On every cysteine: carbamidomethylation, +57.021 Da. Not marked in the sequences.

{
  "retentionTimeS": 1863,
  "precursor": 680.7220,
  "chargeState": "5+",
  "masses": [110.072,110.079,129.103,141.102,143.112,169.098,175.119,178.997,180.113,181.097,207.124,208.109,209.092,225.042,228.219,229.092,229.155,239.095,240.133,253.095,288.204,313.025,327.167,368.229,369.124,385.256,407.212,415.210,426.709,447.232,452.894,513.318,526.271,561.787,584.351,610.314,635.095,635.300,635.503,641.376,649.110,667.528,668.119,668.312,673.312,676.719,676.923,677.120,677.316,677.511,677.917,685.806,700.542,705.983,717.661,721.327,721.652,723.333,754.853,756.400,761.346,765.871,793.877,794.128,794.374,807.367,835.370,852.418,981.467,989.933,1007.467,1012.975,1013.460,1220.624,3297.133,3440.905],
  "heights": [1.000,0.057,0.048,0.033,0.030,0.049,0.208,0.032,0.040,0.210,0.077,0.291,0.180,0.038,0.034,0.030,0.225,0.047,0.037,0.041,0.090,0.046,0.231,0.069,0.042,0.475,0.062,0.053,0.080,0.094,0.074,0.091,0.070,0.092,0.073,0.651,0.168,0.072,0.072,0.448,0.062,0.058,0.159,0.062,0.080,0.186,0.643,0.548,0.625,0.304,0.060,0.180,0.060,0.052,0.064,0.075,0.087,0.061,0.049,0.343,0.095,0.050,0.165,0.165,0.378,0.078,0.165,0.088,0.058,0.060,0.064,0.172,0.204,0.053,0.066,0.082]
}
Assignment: [Acetyl]-PHRRPCLPTAQACTMSHHPAASHDGAQPLR
Probability correct: 0.90
PTMs: acetylation on the N-terminus; Precursor error: -9.0 ppm; Share of listed intensity explained: 56%; Organism: Homo sapiens; Precursor neutral mass: 3398.574 Da; Order not shown by the fragments: P1-C13, T14-H17
Ion assignments: 110.072: imm(H); 141.102: PA-CO internal; 169.098: PA internal; 175.119: y1; 240.133: PAA internal; 253.095: HD internal; 288.204: y2; 327.167: PAAS internal; 368.229: y3-NH3; 385.256: y3; 407.212: y12+++; 447.232: y8++; 452.894: y13+++; 513.318: y4; 526.271: y10++; 561.787: y11++; 584.351: y5; 610.314: y12++; 641.376: y6; 677.120: prec-H2O^5; 677.316: prec-NH3^5; 677.511: prec-NH3^5 iso1; 756.400: y7; 794.374: b13++; 807.367: b21+++; 1013.460: b17-H2O++

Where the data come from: Sampled organism(s): Homo sapiens. Which fragmentation method? HCD.